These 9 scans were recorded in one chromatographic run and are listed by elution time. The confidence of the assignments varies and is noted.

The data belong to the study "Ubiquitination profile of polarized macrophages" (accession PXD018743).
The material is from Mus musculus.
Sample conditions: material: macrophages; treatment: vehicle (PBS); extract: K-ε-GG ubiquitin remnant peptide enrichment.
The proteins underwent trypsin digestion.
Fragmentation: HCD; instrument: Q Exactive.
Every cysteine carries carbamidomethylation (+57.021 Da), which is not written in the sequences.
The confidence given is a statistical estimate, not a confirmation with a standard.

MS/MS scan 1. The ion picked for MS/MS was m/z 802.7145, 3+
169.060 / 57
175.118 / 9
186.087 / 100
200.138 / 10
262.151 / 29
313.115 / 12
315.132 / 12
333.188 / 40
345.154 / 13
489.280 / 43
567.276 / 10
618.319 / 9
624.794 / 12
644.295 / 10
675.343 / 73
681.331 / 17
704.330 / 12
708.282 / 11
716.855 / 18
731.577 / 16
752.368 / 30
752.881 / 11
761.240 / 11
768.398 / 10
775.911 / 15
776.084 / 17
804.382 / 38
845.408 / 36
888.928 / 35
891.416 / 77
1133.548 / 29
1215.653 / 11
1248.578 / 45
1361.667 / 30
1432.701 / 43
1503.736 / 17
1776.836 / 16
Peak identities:
169.060: b2-NH3
175.118: y1
186.087: b2
262.151: y2
315.132: b3
333.188: y3
345.154: internal SWA
489.280: y5
567.276: y10++
618.319: y6
624.794: y11++
675.343: y7
681.331: y12++
716.855: y13++
752.368: y14++
804.382: y8
845.408: y15++
888.928: y16++
891.416: y9
1133.548: y10
1248.578: y11
1361.667: y12
1432.701: y13
1503.736: y14
1776.836: y16
Suggested sequence: GQENSLSWAALDK[GG]SEGEGVASR via the M+1 peak
How sure: 0.95
Modified residues: a diglycine remnant of ubiquitin on K13; Molecular formula: C99H157N31O39; Explained intensity: 85%; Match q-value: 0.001; Species: Mus musculus

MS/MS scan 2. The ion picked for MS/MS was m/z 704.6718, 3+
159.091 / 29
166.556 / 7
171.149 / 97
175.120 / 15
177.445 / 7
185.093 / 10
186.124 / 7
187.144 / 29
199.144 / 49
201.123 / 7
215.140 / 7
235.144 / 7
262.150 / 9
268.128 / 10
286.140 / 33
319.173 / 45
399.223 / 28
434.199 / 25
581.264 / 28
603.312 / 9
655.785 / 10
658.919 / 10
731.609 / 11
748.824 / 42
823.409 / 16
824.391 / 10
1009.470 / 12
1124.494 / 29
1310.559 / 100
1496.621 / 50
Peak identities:
159.091: immonium W
171.149: a2
175.120: y1
187.144: internal TL-CO
199.144: b2
201.123: internal VT
215.140: internal TL
262.150: y2
319.173: y3
434.199: y4
581.264: y5
655.785: y11++
748.824: y12++
823.409: y6
1009.470: y8
1124.494: y9
1310.559: y11
1496.621: y12
Suggested sequence: VVTTTLWGEDADK[GG]FDGSR via the M+1 peak
How sure: 0.99
Modified residues: a diglycine remnant of ubiquitin on K13; Molecular formula: C91H139N25O33; Explained intensity: 80%; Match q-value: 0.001; Species: Mus musculus

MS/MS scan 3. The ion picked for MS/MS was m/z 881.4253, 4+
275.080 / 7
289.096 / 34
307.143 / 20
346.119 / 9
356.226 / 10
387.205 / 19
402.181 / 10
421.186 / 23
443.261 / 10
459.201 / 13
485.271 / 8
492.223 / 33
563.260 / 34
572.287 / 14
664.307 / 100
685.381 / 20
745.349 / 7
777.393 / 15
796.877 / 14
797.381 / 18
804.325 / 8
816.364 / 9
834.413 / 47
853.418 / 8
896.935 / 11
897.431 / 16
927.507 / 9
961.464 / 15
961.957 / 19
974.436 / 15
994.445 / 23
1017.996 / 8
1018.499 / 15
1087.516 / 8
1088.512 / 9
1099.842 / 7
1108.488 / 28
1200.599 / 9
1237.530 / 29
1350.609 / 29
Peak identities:
275.080: internal NC
289.096: internal CQ
307.143: y2
346.119: internal CQG
356.226: internal LK[GG]
387.205: b3
402.181: internal LCQ
421.186: y3
443.261: internal SLK[GG]
459.201: internal LCQG
485.271: internal K[GG]LE
492.223: y4
563.260: y5
572.287: b5
664.307: y6
777.393: y7
796.877: y13++
797.381: y13++ M+1
834.413: y8
853.418: y14++
896.935: y15++
897.431: y15++ M+1
927.507: b7
961.464: y16++
994.445: y9
1017.996: y17++
1018.499: y17++ M+1
1108.488: y10
1200.599: b10
1237.530: y11
1350.609: y12
Suggested sequence: ILCQGLK[GG]DSACQLESLK[GG]LENCGITAANCK
How sure: 0.90
Modified residues: a diglycine remnant of ubiquitin on K7 and a diglycine remnant of ubiquitin on K17; Molecular formula: C143H244N44O51S4; Explained intensity: 86%; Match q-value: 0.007; Species: Mus musculus

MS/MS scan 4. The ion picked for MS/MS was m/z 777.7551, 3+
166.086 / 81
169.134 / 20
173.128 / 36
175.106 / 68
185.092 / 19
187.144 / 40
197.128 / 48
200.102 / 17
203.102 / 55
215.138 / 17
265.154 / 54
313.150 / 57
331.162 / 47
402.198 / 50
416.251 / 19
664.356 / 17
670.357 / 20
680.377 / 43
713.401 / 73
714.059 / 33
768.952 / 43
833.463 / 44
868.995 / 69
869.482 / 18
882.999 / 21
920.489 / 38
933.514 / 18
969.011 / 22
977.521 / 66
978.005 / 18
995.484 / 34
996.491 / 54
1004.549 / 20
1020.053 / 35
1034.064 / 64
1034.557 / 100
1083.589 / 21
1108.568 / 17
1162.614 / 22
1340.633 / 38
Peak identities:
166.086: y1
175.106: a2
185.092: b2-H2O
200.102: internal QA
203.102: b2
265.154: y2
313.150: b3-H2O
331.162: b3
402.198: b4
920.489: b16++
969.011: b17-NH3++
977.521: b17++
1034.064: b18++
1034.557: b10
1083.589: b19++
1162.614: b11
Suggested sequence: TTQAPLHSVVQQLHGK[GG]NLVF
How sure: 0.90
Modified residues: a diglycine remnant of ubiquitin on K16; Molecular formula: C104H167N31O30; Explained intensity: 50%; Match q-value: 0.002; Species: Mus musculus; Termini: one end was not made by the enzyme

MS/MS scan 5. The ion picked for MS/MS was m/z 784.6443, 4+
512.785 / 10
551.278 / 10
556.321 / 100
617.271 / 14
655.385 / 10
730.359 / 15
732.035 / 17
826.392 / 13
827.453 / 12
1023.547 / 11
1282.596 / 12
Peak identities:
551.278: internal PPDAVA
556.321: y5
617.271: b6
655.385: y6
730.359: b7
1023.547: b10
Suggested sequence: SSEEALIVPPDAVAVDCK[GG]DPGDVVPVGQR via the M+2 peak
How sure: 0.60

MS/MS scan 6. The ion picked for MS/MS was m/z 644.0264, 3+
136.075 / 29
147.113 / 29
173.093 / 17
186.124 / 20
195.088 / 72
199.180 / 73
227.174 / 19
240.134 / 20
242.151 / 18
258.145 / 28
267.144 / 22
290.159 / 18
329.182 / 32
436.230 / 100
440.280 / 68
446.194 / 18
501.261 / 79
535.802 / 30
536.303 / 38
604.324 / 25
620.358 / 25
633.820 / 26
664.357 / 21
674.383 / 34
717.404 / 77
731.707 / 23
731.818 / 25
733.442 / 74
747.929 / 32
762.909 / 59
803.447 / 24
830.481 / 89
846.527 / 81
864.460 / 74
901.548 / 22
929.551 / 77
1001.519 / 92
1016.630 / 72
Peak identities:
147.113: y1
195.088: b2
199.180: internal LL-CO
227.174: internal LL
242.151: internal LQ
258.145: y2-NH3
267.144: b5++
290.159: b3-H2O
329.182: y6-NH3++
436.230: b4
501.261: y8++
604.324: b6
664.357: b12++
674.383: y6
717.404: b7
747.929: y13++
762.909: b14-H2O++
803.447: y14-NH3++
830.481: b8
864.460: y7
929.551: b9
1001.519: y8
Suggested sequence: HGLQPALLVHW[Trp->Kynurenin]AQSLQK
How sure: 0.90
Modified residues: oxidation to kynurenine on W11; Molecular formula: C88H140N26O23; Explained intensity: 65%; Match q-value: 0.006; Species: Mus musculus

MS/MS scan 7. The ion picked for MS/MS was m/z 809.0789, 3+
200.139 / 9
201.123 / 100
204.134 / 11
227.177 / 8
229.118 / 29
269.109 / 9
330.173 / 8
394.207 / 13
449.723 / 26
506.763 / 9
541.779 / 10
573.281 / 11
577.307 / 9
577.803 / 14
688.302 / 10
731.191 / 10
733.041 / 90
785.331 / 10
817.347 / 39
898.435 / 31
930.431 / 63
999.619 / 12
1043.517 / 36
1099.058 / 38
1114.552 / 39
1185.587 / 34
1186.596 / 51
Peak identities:
201.123: a2
204.134: y2
227.177: internal LI
229.118: b2
330.173: internal K[GG]S
573.281: y5
688.302: y6
817.347: y7
930.431: y8
1043.517: y9
1114.552: y10
1185.587: y11
1186.596: y11 M+1
Suggested sequence: DLPSQK[GG]SQQIAALIEDHMTGK via the M+1 peak
How sure: 0.90
Modified residues: a diglycine remnant of ubiquitin on K6; Molecular formula: C102H170N30O36S; Explained intensity: 60%; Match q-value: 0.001

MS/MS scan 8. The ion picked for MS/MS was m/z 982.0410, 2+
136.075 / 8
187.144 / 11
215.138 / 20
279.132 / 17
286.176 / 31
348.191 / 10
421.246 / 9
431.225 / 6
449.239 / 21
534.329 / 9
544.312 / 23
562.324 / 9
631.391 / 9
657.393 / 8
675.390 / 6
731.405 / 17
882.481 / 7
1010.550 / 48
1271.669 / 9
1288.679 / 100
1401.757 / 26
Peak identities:
136.075: immonium Y
187.144: a2
215.138: b2
279.132: y2
286.176: b3
348.191: internal LAY
421.246: a4
431.225: b4-H2O
449.239: b4
534.329: a5
544.312: b5-H2O
562.324: b5
631.391: internal PAIVHI
657.393: b6-H2O
1271.669: y11-NH3
1288.679: y11
1401.757: y12
Suggested sequence: TLAYLLPAIVHINHQPY
How sure: 0.90
Modified residues: none; Molecular formula: C94H143N23O23; Explained intensity: 80%; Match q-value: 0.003; Species: Mus musculus; Termini: one end was not made by the enzyme

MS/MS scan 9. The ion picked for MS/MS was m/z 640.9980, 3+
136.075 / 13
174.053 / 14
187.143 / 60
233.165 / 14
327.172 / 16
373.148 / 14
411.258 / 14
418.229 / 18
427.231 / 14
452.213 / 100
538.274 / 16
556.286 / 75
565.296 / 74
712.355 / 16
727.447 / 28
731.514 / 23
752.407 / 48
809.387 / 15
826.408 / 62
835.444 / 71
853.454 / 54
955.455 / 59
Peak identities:
233.165: a2
327.172: b6++
411.258: internal PVTI
418.229: b8-H2O++
427.231: b8++
452.213: y3
538.274: b5-H2O
556.286: b5
565.296: y4
752.407: b7
809.387: y6-NH3
826.408: y6
835.444: b8-H2O
853.454: b8
955.455: y7
Suggested sequence: LFHGTPVTIENFLSW[Dioxidation]K
How sure: 0.90
Modified residues: dioxidation on W15; Molecular formula: C91H133N21O25; Explained intensity: 79%; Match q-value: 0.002; Species: Mus musculus